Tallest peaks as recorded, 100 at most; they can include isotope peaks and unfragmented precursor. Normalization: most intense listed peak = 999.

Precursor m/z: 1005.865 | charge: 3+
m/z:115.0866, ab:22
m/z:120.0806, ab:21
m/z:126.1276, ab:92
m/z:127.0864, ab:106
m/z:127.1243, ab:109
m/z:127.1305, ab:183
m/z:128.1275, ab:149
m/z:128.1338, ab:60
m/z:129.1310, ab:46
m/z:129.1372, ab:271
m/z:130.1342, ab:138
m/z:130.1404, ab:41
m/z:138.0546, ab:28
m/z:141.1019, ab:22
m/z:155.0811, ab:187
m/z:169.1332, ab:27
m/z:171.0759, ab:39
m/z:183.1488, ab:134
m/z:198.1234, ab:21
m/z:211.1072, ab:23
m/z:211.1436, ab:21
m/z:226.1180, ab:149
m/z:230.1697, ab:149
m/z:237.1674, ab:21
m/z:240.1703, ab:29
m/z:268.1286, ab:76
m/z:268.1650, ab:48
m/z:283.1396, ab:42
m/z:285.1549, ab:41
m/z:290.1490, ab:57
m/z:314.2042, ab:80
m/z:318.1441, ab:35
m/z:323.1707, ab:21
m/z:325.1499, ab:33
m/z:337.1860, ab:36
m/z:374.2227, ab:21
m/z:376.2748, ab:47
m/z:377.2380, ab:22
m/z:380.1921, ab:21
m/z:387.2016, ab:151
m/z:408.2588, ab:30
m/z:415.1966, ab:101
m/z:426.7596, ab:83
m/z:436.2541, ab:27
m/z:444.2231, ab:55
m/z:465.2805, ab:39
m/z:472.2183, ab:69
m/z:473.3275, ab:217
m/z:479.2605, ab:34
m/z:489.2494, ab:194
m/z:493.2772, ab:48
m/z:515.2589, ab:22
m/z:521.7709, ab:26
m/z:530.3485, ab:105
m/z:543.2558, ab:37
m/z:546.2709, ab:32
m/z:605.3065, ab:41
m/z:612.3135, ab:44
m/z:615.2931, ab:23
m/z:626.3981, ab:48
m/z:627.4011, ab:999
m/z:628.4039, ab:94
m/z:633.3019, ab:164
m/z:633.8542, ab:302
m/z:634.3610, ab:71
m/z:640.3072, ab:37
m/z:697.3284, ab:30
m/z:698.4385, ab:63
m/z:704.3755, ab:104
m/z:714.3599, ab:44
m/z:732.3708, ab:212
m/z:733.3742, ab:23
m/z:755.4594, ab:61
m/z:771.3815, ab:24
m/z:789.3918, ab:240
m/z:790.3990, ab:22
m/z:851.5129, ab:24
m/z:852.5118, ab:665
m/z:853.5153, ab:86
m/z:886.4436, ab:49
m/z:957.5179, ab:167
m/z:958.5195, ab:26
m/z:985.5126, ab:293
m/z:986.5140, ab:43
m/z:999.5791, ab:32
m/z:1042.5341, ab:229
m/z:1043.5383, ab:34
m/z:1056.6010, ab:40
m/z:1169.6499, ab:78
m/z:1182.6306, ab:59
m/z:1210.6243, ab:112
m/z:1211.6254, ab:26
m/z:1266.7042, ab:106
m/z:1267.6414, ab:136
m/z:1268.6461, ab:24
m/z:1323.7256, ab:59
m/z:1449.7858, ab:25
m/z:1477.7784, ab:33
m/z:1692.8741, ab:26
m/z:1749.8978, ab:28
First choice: [+229.1629]-GSDGSVGPVGPAGPIGSAGPP[+15.9949]GFPGAPGPK[+229.1629], highly likely, 90%
Mods: a TMT 6/10/11-plex tag on the N-terminus, oxidation on P21 and a TMT 6/10/11-plex tag on K30
Explained intensity: 91%
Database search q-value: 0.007
Taxon: Mus musculus
Residues the ladder does not order: G1-S2, P11-A12, P14-I15, G16-A18
Assignments:
376.2748 → y1
473.3275 → y2
237.1674 → y2 2+
530.3485 → y3
627.4011 → y4
314.2042 → y4 2+
698.4385 → y5
755.4594 → y6
852.5118 → y7
426.7596 → y7 2+
999.5791 → y8
1056.6010 → y9
1169.6499 → y10
1266.7042 → y11
633.8542 → y11 2+
1323.7256 → y12
374.2227 → b2
489.2494 → b3
546.2709 → b4
633.3019 → b5
732.3708 → b6
789.3918 → b7
886.4436 → b8
985.5126 → b9
1042.5341 → b10
1210.6243 → b12
1267.6414 → b13
1477.7784 → b15
1692.8741 → b18
1749.8978 → b19
615.2931 → b5-H2O
714.3599 → b6-H2O
771.3815 → b7-H2O
605.3065 → a5
704.3755 → a6
957.5179 → a9
1182.6306 → a12
1449.7858 → a15
127.0864 → internal GP-CO
155.0811 → internal GP
171.0759 → internal P[+15.9949]G
183.1488 → internal PI-CO
211.1072 → internal PP[+15.9949]
211.1436 → internal PI
226.1180 → internal GPA
268.1286 → internal GPP[+15.9949]
268.1650 → internal GPI
283.1396 → internal GPAG
318.1441 → internal P[+15.9949]GF
323.1707 → internal PAGP
325.1499 → internal GPP[+15.9949]G
380.1921 → internal PGAPG
415.1966 → internal PP[+15.9949]GF
436.2541 → internal PAGPI
472.2183 → internal P[+15.9949]GFPG
479.2605 → internal PVGPAG
493.2772 → internal PAGPIG
543.2558 → internal P[+15.9949]GFPGA
120.0806 → F immonium
230.1697 → whole tag
126.1276 → tag reporter
127.1243 → tag reporter
127.1305 → tag reporter
128.1275 → tag reporter
128.1338 → tag reporter
129.1310 → tag reporter
129.1372 → tag reporter
130.1342 → tag reporter
130.1404 → tag reporter
628.4039 → y4 iso1
634.3610 → y11 2+ iso1
733.3742 → b6 iso1
790.3990 → b7 iso1
853.5153 → y7 iso1
958.5195 → a9 iso1
986.5140 → b9 iso1
1043.5383 → b10 iso1
1211.6254 → b12 iso1
1268.6461 → b13 iso1

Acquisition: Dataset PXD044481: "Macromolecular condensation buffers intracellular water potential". Sample origin: Mus musculus. The sample: material: primary lung fibroblasts; tmt channels: control, hypoosmotic, hyperosmotic, low temperature, high temperature (duplicates) mixed in one run. Enzyme: trypsin. The spectra come from Q Exactive, and fragmentation was by HCD.